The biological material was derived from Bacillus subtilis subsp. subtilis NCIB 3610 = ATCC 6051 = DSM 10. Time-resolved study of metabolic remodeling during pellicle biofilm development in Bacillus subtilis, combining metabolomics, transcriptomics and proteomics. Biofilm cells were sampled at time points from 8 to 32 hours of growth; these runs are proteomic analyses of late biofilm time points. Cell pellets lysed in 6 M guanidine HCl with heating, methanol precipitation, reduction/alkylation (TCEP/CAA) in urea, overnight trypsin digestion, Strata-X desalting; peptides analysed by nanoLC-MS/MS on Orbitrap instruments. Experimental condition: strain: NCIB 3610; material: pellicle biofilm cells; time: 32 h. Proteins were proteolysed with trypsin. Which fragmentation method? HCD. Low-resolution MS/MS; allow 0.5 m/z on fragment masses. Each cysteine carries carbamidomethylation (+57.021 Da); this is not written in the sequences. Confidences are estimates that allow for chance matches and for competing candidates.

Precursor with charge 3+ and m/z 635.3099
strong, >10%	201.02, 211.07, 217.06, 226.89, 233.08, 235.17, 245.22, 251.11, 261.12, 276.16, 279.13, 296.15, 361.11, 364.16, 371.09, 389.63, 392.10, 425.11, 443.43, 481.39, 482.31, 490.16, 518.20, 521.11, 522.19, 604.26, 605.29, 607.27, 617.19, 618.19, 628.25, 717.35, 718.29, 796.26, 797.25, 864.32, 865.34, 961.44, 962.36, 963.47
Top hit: MFIEQM[Oxidation]FPFINESVR [highly likely]
Modified residues: oxidation on M6
Calculated mass: 1902.9008 Da
Precursor mass error: +3.7 ppm
Matched intensity: 46%
Taxon: Bacillus subtilis
Measured neutral mass: 1902.908 Da
Fragment matches:
ion	m/z
y3	361.11
y4	490.16
y5	604.26
y6	717.35
y7	864.32
y8	961.44
y8^2+	481.39
y10^2+	628.25
b2	279.13
b3	392.10
b4	521.11
b6	796.26
a2	251.11
a3	364.16
b2-18 or b4^2+	261.12
y5 M+1	605.29